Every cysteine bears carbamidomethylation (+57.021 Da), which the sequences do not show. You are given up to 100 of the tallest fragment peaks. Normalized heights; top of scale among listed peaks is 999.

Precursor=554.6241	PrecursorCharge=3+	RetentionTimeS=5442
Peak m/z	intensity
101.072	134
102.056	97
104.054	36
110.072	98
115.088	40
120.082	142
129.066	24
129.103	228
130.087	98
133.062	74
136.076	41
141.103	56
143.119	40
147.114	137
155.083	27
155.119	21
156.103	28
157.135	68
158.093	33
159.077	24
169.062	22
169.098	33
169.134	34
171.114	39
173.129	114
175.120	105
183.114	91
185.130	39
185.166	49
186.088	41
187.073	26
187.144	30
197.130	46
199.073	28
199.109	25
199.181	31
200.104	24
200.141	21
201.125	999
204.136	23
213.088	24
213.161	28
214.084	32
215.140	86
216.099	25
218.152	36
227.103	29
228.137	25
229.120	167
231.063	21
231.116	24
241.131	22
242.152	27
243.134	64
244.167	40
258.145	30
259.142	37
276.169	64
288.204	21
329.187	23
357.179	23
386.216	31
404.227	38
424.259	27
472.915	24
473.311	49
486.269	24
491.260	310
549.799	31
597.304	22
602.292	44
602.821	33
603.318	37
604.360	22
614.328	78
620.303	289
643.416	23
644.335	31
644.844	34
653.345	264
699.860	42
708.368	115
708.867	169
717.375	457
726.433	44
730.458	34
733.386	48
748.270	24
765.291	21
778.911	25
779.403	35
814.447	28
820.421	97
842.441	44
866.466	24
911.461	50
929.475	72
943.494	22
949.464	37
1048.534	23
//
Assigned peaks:
m/z 101.07: imm Q
m/z 102.06: imm E
m/z 158.09: y1-NH3
m/z 175.12: y1
m/z 201.13: a2
m/z 215.14: internal LE-CO
m/z 216.10: internal SQ
m/z 229.12: b2
m/z 242.15: internal LQ
m/z 243.13: internal LE
m/z 259.14: y2-NH3
m/z 276.17: y2
m/z 329.19: a3
m/z 357.18: b3
m/z 386.22: y3-H2O
m/z 404.23: y3
m/z 486.27: internal TRVE
m/z 491.26: y4
m/z 597.30: b5-NH3
m/z 602.29: y5-H2O
m/z 602.82: y10 2+
m/z 603.32: y10 2+ isotope
m/z 614.33: b5
m/z 620.30: y5
m/z 644.34: y11-H2O 2+
m/z 653.35: y11 2+
m/z 708.37: y12-H2O 2+
m/z 708.87: y12-NH3 2+
m/z 717.38: y12 2+
m/z 733.39: y6
m/z 814.45: a7
m/z 820.42: y7
m/z 842.44: b7
m/z 911.46: b8-H2O
m/z 929.48: b8
m/z 949.46: y8
m/z 1048.53: y9
Plausible peptides: {"DLQTRVESLESQTR": "99%"}
Explained intensity: 61% | Cleavages seen: 12 of 13 | Protein match: C-Jun-amino-terminal kinase-interacting protein 4 (SPAG9, O60271) | Observed mass: 1660.850 Da

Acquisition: The sample was taken from Homo sapiens. The protease here was trypsin. The experiment used HCD for fragmentation.